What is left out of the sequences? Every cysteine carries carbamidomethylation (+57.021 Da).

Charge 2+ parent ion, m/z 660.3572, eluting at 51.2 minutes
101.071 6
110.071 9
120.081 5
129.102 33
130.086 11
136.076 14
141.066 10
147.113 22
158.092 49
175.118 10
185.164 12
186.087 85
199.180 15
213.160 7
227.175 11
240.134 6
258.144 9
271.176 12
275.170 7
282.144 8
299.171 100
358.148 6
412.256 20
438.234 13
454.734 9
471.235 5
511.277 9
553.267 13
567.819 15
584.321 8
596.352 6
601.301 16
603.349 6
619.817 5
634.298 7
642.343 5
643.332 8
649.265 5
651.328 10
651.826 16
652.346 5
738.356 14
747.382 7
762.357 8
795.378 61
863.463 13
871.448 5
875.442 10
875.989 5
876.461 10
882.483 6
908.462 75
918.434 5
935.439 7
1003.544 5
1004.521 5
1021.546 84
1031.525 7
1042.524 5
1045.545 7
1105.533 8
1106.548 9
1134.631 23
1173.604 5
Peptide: NAIILGHYYQK, probability 0.99
Modifications: none
Share of listed intensity explained: 75%
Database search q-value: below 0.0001
Precursor neutral mass: 1318.700 Da
Peak labels:
imm. Q	101.071
imm. H	110.071
y1-18	129.102
y1-17	130.086
imm. Y	136.076
y1	147.113
a2	158.092
b2	186.087
internal II-28	199.180
internal II	227.175
y2-17	258.144
a3	271.176
y2	275.170
b3-17	282.144
b3	299.171
internal GHY	358.148
b4	412.256
y3	438.234
y7^2+	454.734
internal LGHY	471.235
y8^2+	511.277
y9^2+	567.819
y4	601.301
y5	738.356
y6	795.378
b8	882.483
y7	908.462
y8-17	1004.521
y8	1021.546
b9	1045.545
y9	1134.631
b10	1173.604

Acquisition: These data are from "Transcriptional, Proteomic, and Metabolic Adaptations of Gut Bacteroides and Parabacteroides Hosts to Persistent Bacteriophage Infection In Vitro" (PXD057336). The protein sample was treated with trypsin for digestion. Instrument and fragmentation method: Orbitrap Exploris 480, HCD.